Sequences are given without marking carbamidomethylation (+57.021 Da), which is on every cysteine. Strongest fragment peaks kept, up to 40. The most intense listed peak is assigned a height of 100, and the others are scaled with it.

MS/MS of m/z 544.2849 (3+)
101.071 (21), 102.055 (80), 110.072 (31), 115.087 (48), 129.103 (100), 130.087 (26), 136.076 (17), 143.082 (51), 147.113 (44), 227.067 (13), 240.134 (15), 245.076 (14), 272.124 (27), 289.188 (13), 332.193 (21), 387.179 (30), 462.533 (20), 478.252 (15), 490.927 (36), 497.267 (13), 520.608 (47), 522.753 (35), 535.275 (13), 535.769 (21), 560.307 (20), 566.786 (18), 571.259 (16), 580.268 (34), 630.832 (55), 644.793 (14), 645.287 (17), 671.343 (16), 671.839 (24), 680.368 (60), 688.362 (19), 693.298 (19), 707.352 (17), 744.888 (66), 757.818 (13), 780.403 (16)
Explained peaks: 147.11 y1 | 289.19 y3 | 566.79 y11^2 | 630.83 y12^2 | 680.37 y13^2 | 744.89 y14^2 | 780.40 y15^2 | 520.61 y15^3 | 143.08 b2 | 272.12 b3 | 671.84 b13^2 | 707.35 b14^2 | 129.10 y1-H2O | 130.09 y1-NH3 | 115.09 a2 | 102.06 immonium E
Proposed peptides:
* AAEVKDRAAETAEAAK: very high, 99%
Modifications: none
Formula: C67H115N21O26
Intensity explained: 59%
Bonds covered: 8 of 15
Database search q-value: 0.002
Order taken from the database: D6-E13

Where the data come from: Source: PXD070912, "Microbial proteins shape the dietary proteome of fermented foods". The sample: material: tempeh; extract: SDS lysate, S-Trap tryptic peptides. Enzyme used for proteolysis: trypsin. Spectra from Orbitrap Exploris 480, fragmentation method HCD.